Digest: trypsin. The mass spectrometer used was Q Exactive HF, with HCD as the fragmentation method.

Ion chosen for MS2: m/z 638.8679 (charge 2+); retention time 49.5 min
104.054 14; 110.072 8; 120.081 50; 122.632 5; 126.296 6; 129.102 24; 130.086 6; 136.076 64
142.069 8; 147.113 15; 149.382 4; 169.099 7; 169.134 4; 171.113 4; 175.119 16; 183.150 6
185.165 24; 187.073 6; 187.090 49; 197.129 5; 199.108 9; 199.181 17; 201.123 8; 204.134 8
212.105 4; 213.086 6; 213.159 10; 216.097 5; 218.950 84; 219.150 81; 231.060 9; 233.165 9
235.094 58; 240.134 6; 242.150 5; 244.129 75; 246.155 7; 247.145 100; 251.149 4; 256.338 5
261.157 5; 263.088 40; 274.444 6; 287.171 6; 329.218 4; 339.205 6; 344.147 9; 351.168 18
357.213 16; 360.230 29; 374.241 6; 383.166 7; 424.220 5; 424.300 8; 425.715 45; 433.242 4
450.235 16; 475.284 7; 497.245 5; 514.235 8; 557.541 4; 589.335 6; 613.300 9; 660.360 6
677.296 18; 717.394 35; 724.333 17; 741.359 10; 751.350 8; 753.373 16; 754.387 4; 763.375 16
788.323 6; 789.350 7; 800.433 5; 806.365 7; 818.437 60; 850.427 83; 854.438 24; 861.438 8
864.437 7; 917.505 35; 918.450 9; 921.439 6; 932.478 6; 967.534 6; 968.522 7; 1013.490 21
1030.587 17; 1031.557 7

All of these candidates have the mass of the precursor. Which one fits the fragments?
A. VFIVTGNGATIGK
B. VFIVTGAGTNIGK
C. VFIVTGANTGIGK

The answer is VFIVTGANTGIGK, option C.

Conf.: 0.99
Matched peaks: 120.08 imm(F) | 129.10 y1-H2O | 130.09 y1-NH3 | 147.11 y1 | 204.13 y2 | 219.15 a2 | 247.15 b2 | 357.21 y4-NH3 | 360.23 b3 | 374.24 y4 | 475.28 y5 | 589.34 y6 | 660.36 y7 | 717.39 y8 | 800.43 y9-H2O | 818.44 y9 | 917.51 y10 | 1030.59 y11